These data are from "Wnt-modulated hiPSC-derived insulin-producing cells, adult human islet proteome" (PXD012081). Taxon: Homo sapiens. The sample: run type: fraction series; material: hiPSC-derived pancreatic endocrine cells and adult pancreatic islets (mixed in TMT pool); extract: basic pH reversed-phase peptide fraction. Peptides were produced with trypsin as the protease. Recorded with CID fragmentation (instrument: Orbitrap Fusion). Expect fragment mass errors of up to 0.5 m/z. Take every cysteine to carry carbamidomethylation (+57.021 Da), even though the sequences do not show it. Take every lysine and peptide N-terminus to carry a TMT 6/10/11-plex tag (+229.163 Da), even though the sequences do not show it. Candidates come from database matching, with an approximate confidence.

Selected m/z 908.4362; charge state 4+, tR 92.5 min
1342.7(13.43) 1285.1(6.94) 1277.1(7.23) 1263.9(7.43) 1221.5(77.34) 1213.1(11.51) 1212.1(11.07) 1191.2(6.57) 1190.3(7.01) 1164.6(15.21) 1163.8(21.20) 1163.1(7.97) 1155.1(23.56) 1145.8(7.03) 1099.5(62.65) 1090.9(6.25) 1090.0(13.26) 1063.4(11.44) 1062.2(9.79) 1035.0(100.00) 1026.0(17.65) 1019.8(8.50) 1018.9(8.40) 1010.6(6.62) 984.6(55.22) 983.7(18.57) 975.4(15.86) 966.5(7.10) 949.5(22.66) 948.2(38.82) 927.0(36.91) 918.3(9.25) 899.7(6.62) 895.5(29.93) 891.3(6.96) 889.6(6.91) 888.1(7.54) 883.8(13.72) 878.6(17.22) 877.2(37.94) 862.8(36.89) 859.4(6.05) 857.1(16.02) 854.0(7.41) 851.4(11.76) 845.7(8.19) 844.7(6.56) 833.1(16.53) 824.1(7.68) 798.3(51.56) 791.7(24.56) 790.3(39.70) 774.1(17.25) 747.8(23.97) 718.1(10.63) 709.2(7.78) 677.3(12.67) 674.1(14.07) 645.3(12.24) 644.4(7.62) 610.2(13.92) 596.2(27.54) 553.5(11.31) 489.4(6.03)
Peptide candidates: {"QGM[Oxidation]DLSANQDEETDQETFQLEIDRDTK": 0.99}
Mods: oxidation on M3
Calculated mass: 3629.7045 Da
Precursor error: +3.1 ppm
Explained intensity: 42%
Precursor neutral mass: 3629.716 Da
Stretches of unproven order: Q1-D4, D14-E16, T17-K27
Matched peaks: 983.7 y14++, 1035.0 y15++, 1099.5 y16++, 1163.8 y17++, 1221.5 y18++, 1285.1 y19++, 857.1 y19+++, 677.3 b4+, 790.3 b5+, 877.2 b6+, 948.2 b7+, 1062.2 b8+, 1190.3 b9+, 833.1 b13++, 1018.9 b16++, 1090.0 y16-H2O++, 1212.1 y18-H2O++, 1191.2 b9+ M+1